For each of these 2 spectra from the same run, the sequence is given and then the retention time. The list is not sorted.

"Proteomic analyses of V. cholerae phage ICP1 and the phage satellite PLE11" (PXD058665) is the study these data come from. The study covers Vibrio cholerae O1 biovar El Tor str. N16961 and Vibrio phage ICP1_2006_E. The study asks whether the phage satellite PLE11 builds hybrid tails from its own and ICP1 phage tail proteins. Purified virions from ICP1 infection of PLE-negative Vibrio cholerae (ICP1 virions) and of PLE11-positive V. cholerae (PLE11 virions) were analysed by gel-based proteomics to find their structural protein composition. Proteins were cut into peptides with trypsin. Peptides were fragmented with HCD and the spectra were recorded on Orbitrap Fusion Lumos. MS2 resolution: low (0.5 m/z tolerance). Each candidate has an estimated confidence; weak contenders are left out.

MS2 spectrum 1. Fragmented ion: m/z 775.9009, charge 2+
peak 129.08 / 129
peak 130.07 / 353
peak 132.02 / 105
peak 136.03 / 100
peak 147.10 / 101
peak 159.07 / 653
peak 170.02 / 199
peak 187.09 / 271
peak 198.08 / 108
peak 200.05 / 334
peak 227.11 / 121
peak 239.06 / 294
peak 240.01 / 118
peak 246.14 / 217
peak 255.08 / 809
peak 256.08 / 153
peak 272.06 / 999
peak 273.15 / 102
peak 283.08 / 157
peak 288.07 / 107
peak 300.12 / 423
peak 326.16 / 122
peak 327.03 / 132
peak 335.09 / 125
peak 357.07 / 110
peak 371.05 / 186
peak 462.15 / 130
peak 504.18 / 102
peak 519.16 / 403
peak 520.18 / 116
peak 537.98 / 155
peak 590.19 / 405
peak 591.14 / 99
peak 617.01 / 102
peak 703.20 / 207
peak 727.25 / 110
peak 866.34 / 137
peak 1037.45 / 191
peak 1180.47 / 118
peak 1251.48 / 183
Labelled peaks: 147.10 -> y1 +K, 246.14 -> y2 +V, 462.15 -> y4 +SE, 519.16 -> y5 +G, 590.19 -> y6 +A, 703.20 -> y7 +L, 866.34 -> y8 +Y, 1037.45 -> y10 +GN, 1180.47 -> y11 +E(me), 1251.48 -> y12 +A, 300.12 -> b2 +WL, 371.05 -> b3 +A, 129.08 -> y1-H2O, 357.07 -> y3-H2O, 283.08 -> b2-NH3, 272.06 -> a2, 136.03 -> Imm-Y, 520.18 -> y5 M+1, 591.14 -> y6 M+1
Top hit: WLAE(me)GNYLAGSEVK
Estimated confidence: high, 90%
Eluted at 80.7 min

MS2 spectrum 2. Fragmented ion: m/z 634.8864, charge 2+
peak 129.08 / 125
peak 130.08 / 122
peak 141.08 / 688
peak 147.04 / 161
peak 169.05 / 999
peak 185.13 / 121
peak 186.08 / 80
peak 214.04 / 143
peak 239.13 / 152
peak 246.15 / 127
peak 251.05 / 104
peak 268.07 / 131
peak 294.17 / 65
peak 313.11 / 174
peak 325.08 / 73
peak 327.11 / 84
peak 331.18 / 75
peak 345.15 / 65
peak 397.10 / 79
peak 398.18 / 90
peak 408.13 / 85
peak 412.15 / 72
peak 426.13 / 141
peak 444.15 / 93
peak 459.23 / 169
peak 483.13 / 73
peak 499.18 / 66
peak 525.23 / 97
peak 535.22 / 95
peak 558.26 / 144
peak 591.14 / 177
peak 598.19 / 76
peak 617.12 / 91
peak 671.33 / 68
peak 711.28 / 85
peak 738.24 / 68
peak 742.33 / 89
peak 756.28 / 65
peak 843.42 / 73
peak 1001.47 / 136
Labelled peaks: 147.04 -> y1 +K, 246.15 -> y2 +V, 345.15 -> y3 +V, 459.23 -> y4 +N, 558.26 -> y5 +V, 671.33 -> y6 +L, 742.33 -> y7 +A, 843.42 -> y8 +T, 1001.47 -> y10 +GT, 169.05 -> b2 +PA, 268.07 -> b3 +V, 325.08 -> b4 +G, 426.13 -> b5 +T, 598.19 -> b7 +TA, 711.28 -> b8 +L, 129.08 -> y1-H2O, 327.11 -> y3-H2O, 251.05 -> b3-NH3, 408.13 -> b5-H2O, 141.08 -> a2, 398.18 -> a5, 499.18 -> a6
Top hit: PAVGTTALVNVVK
Estimated confidence: very high, 99%
Eluted at 65.4 min